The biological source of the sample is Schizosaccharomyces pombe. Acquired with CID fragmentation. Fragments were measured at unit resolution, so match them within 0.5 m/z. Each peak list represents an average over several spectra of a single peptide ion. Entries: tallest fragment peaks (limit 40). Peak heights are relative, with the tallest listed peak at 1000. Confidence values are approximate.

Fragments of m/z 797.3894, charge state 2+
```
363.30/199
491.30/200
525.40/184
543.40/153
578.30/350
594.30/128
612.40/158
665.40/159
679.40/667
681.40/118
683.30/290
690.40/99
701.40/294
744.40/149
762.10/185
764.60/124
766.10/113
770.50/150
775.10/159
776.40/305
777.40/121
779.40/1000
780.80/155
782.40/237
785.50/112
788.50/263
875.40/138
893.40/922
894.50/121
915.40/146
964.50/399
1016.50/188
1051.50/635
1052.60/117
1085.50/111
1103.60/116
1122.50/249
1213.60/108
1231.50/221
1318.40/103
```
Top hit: TLADAASAVDTSQSTR
Reliability: confident, 99%
Molecular formula: C63H108N20O28
Calculated monoisotopic mass: 1592.7642 Da
Intensity explained: 71%
Backbone bonds with an ion: 9 of 15
From protein: SNF1-like protein kinase ssp2 (ssp2, O74536)
Species: Schizosaccharomyces pombe
Interpreted peaks:
363.30 → y3 +STR
491.30 → y4 +Q
578.30 → y5 +S
679.40 → y6 +T
893.40 → y8 +VD
964.50 → y9 +A
1051.50 → y10 +S
1122.50 → y11 +A
690.40 → y14++ +ADA
543.40 → b6
701.40 → b8 +SA
915.40 → b10 +VD
1016.50 → b11 +T
1103.60 → b12 +S
1231.50 → b13 +Q
776.40 → y7-H2O
875.40 → y8-H2O
525.40 → b6-H2O
612.40 → b7-H2O
683.30 → b8-H2O
782.40 → b9-H2O
1085.50 → b12-H2O
1213.60 → b13-H2O
788.50 → precursor-H2O++
894.50 → y8 iso1
1052.60 → y10 iso1